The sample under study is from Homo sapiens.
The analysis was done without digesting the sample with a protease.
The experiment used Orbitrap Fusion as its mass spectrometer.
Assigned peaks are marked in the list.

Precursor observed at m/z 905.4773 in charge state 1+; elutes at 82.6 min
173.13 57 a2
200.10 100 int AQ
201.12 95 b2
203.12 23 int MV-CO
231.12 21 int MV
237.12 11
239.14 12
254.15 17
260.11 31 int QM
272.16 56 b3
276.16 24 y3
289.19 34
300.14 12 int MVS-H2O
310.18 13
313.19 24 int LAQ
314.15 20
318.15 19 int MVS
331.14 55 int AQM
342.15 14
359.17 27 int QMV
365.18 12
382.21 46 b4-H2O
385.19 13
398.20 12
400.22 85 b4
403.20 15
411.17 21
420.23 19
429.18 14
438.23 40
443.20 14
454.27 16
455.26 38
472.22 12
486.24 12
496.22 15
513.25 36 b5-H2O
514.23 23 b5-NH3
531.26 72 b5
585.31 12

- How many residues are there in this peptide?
  It has 9 residues.

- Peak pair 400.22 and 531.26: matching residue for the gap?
  The peaks are 131.04 apart, matching methionine (M) with residue mass 131.04.

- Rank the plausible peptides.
  SLAQMVSGL [0.99]

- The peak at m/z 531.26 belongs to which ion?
  m/z 531.26 is labelled b5, which refers to the first 5 residues (SLAQM), charge 1+.

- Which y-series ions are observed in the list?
  y3.

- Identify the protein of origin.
  Large proline-rich protein BAG6 (BAG6, P46379), residues 536 to 544.

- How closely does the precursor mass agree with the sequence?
  The expected m/z is 905.4761, making the error +1.3 ppm.